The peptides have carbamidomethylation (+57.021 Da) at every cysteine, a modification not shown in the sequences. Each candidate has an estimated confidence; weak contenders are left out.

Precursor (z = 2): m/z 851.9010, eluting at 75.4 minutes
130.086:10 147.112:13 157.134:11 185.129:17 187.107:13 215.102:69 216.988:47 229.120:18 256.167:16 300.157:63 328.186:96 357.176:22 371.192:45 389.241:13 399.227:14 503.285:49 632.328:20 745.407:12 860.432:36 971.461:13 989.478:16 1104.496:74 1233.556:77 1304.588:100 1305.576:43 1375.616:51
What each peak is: y11 (1304.59) | b3 (328.19) | y10 (1233.56) | y9 (1104.50) | b2 (215.10) | int(DLA) (300.16) | y12 (1375.62) | y4 (503.29) | int(DLAA) (371.19) | y7 (860.43) | int(IEN) (357.18) | y5 (632.33) | int(DL) (229.12) | int(LA) (185.13) | y8 (989.48) | int(LAA) (256.17) | b4 (399.23) | y1 (147.11) | a2 (187.11) | y3 (389.24) | y8-18 (971.46) | y6 (745.41) | int(LA-28) (157.13) | y1-17 (130.09)
Sequences that fit: {"VDLAAEDEDIENLEK": 0.99}
PTMs: none | Chemical formula: C71H115N17O31 | Monoisotopic mass: 1701.7945 Da | Mass error: -4.1 ppm | Explained intensity: 91% | Organism: Streptococcus mutans | Order taken from the database: V1-D2, L13-E14

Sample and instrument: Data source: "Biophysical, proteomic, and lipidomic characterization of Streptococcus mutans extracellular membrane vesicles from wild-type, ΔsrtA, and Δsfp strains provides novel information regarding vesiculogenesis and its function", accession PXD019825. Sample source (organism): Streptococcus mutans serotype C. Conditions of this sample: material: cytoplasmic membrane; medium: Terleckyj defined medium; genotype: sfp deletion. The enzyme used for digestion was trypsin. Which instrument? Q Exactive HF.